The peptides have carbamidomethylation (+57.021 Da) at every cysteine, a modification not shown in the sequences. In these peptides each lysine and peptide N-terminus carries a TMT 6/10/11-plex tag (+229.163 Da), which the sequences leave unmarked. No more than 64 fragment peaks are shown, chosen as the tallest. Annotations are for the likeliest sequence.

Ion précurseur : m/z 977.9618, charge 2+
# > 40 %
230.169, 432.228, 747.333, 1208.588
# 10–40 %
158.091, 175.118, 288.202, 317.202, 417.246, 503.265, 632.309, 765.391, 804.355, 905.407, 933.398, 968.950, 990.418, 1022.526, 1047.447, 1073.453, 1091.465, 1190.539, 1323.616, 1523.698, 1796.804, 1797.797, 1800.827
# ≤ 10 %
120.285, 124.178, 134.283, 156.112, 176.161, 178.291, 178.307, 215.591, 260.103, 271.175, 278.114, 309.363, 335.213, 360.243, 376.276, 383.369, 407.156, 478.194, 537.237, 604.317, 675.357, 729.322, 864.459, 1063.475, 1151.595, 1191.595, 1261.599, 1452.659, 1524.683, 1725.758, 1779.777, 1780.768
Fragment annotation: y1 (175.12), y2 (288.20), y3 (417.25), y6 (765.39), y7 (864.46), y9 (1022.53), y11 (1208.59), y12 (1323.62), y13 (1452.66), y14 (1523.70), b1 (317.20), b2 (432.23), b3 (503.27), b4 (632.31), b5 (747.33), b6 (804.36), b7 (933.40), b8 (990.42), b9 (1091.47), b10 (1190.54), y1-NH3 (158.09), y2-NH3 (271.18), b5-H2O (729.32), b9-H2O (1073.45), a4 (604.32), a7 (905.41), a9 (1063.48), parent-H2O^2+ (968.95), int(SW[Trp->Kynurenin]-H2O) (260.10), int(SW[Trp->Kynurenin]) (278.11), int(SW[Trp->Kynurenin]E) (407.16), int(ASW[Trp->Kynurenin]E) (478.19), cleaved tag (230.17)
Proposed peptide: SDAEDGEGTVASW[Trp->Kynurenin]ELR
Chance of being right: 0.85
Not ruled out: another sequence or form (0.15)
Formula: C78[13C]4H128N21[15N]O33 | Mass error: -1.4 ppm | Intensity explained: 82% | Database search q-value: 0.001 | Order taken from the database: A11-W13

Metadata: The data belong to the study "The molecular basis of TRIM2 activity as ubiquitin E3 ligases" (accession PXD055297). The study's record names Homo sapiens and Mus musculus. Conditions of this sample: method: TMT isobaric labelling, high pH reversed-phase fractionation, nanoLC-MS/MS DDA; fraction: fraction 3. The proteins underwent trypsin digestion. The data were collected using HCD fragmentation.